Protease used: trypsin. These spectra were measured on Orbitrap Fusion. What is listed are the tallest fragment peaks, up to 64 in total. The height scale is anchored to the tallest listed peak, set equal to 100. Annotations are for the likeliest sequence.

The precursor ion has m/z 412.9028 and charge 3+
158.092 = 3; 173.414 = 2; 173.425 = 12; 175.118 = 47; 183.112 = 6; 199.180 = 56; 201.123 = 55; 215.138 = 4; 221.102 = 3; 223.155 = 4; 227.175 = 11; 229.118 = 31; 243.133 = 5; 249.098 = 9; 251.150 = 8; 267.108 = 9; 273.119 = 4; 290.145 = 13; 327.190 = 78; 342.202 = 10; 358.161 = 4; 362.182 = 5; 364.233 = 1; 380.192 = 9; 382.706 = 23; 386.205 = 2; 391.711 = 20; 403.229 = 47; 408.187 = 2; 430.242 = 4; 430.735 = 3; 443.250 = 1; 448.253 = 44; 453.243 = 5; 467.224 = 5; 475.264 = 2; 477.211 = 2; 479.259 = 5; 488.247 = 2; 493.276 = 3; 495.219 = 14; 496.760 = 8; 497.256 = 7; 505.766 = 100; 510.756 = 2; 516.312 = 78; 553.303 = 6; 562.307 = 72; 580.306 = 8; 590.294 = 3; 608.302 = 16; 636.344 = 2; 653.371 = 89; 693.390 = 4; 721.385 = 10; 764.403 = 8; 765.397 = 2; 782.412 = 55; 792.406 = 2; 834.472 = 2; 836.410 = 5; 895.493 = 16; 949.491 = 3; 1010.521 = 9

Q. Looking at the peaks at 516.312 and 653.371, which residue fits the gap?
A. Observed 137.059, residue mass 137.059, matched to histidine (H).

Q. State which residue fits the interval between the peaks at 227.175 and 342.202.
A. Observed difference: 115.027. Matching residue: aspartate (D). Residue mass: 115.027.

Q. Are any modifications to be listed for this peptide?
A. No, there is none to report.

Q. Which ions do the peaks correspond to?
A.
175.118 y1 +R
290.145 y2 +D
403.229 y3 +L
516.312 y4 +L
653.371 y5 +H
327.190 y5^2
782.412 y6 +E
391.711 y6^2
895.493 y7 +L
448.253 y7^2
1010.521 y8 +D
505.766 y8^2
562.307 y9^2 +L
227.175 b2 +IL
342.202 b3 +D
721.385 b6 +LEH
834.472 b7 +L
158.092 y1-NH3
273.119 y2-NH3
386.205 y3-NH3
636.344 y5-NH3
764.403 y6-H2O
382.706 y6-H2O^2
496.760 y8-H2O^2
497.256 y8-NH3^2
553.303 y9-H2O^2
199.180 a2
693.390 a6
201.123 LD-CO internal
215.138 LE-CO internal
223.155 HL-CO internal
229.118 LD internal
243.133 LE internal
249.098 EH-H2O internal
251.150 HL internal
267.108 EH internal
358.161 DLE internal
362.182 LEH-H2O internal
364.233 HLL internal
380.192 LEH internal
479.259 HLLD internal
493.276 LEHL internal
495.219 DLEH internal

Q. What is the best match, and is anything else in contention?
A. ILDLEHLLDR
How sure: confident

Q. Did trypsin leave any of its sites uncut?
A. There are none.

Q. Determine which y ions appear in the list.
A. y1, y2, y3, y4, y5, y6, y7, y8 and y9.

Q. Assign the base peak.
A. m/z 505.766 is due to y8^2, that is, the last 8 residues (DLEHLLDR), charge 2+.